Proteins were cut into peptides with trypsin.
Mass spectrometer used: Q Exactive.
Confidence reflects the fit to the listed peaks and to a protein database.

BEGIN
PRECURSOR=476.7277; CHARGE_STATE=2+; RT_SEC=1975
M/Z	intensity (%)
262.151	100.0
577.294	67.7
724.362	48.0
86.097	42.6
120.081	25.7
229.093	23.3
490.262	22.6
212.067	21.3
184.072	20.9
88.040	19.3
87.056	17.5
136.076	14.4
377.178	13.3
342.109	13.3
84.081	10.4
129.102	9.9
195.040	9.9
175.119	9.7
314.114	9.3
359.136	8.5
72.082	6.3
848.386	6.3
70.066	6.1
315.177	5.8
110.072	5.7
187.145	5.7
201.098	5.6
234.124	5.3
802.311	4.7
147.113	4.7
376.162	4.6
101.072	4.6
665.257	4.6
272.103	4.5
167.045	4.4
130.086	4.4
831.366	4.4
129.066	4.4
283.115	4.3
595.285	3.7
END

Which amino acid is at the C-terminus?
Arginine, symbol R.

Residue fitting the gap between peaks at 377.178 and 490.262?
A difference of 113.084 is observed; it matches leucine or isoleucine (L/I), residue mass 113.084.

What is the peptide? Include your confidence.
NNFSLDSR
Estimated confidence: 0.99

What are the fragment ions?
[(175.119, "y1"), (262.151, "y2"), (377.178, "y3"), (490.262, "y4"), (577.294, "y5"), (724.362, "y6"), (229.093, "b2"), (376.162, "b3"), (212.067, "b2-NH3"), (359.136, "b3-NH3"), (87.056, "a1"), (201.098, "a2"), (86.097, "imm. L/I"), (88.040, "imm. D"), (120.081, "imm. F")]

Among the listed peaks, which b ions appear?
b2 and b3.

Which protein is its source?
Putative threonine synthase (TPHV1_500040, A0A0B7H109, Treponema phagedenis), residues 305 to 312 (other genes whose proteins hold it: 1).